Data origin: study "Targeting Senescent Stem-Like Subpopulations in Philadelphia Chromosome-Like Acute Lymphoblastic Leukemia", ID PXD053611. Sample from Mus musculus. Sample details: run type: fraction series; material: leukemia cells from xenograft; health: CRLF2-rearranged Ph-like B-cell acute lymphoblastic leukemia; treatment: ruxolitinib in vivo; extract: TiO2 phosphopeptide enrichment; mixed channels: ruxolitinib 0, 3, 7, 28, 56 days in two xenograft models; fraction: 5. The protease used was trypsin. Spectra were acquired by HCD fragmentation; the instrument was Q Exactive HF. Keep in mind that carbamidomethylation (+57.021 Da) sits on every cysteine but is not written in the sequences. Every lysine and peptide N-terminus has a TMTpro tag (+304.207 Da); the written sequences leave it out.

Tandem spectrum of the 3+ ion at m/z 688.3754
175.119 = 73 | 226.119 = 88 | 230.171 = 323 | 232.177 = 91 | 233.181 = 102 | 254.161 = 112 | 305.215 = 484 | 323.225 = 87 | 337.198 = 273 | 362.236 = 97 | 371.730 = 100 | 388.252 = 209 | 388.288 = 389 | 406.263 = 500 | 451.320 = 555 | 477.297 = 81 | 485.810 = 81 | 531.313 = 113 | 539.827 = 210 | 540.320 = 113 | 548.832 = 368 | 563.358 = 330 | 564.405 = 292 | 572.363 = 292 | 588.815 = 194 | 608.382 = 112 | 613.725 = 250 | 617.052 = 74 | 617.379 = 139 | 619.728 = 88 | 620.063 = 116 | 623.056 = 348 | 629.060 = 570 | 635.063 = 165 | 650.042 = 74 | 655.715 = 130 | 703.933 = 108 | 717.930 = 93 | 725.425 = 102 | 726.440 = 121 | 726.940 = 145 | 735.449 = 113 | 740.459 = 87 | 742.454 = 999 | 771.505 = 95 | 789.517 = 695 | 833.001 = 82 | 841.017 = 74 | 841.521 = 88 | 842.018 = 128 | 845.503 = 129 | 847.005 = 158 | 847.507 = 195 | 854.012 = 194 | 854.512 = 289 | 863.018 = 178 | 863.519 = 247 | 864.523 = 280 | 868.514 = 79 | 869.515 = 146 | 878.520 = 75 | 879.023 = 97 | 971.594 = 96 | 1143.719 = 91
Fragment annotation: {"y1": 451.320, "y2": 564.405, "y4": 789.517, "b1": 406.263, "y4-H2O": 771.505, "y7-H3PO4(2+)": 563.358, "b4-H3PO4": 742.454, "b4-H3PO4(2+)": 371.730, "b7-H3PO4(2+)": 588.815, "precursor-H3PO4(3+)": 655.715, "tag ion": 305.215}
Interpretation: TPRT(ph)PRT(ph)PQLK
Certainty: moderate
Other possibilities: T(ph)PRTPRT(ph)PQLK (very low)
The fragments leave the site open.
Neutral mass: 2062.104 Da